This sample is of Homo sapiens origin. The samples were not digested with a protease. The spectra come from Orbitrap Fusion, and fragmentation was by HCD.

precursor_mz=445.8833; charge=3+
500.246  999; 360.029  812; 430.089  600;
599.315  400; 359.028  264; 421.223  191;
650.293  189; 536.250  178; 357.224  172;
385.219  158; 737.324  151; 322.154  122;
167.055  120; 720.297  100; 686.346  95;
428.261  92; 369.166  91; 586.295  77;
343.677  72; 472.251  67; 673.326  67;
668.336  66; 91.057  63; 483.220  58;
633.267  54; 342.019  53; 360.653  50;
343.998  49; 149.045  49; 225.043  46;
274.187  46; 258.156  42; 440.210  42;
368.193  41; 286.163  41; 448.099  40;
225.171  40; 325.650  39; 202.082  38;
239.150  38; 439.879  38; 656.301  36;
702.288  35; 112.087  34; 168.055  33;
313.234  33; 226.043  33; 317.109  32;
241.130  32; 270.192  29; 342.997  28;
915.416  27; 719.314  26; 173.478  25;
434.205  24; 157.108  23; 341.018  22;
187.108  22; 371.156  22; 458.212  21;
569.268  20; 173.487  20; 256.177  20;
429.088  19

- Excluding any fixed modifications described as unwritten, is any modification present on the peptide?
  The answer is yes: oxidation on M11.

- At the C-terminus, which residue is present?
  Methionine (M)

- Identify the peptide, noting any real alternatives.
  1) RLDDVSNDVRM(ox)	confident, 99%

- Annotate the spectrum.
  immonium R-NH3 112.09
int VS 187.11
int SN 202.08
int VR 256.18
y2-CH4SO 258.16
b2 270.19
int SND 317.11
y2 322.15
y5 2+ 325.65
b6 2+ 343.68
a3 357.22
y6-NH3 2+ 360.65
b3-NH3 368.19
y6 2+ 369.17
b3 385.22
y3 421.22
parent-H2O 3+ 439.88
parent-NH3 3+ 440.21
b8 2+ 458.21
a4 472.25
b4-NH3 483.22
b4 500.25
y4 536.25
y5-CH4SO 586.30
b5 599.32
y5-NH3 633.27
y5 650.29
b6-H2O 668.34
y6-CH4SO 673.33
b6 686.35
y6-H2O 719.31
y6-NH3 720.30
y6 737.32
b8 915.42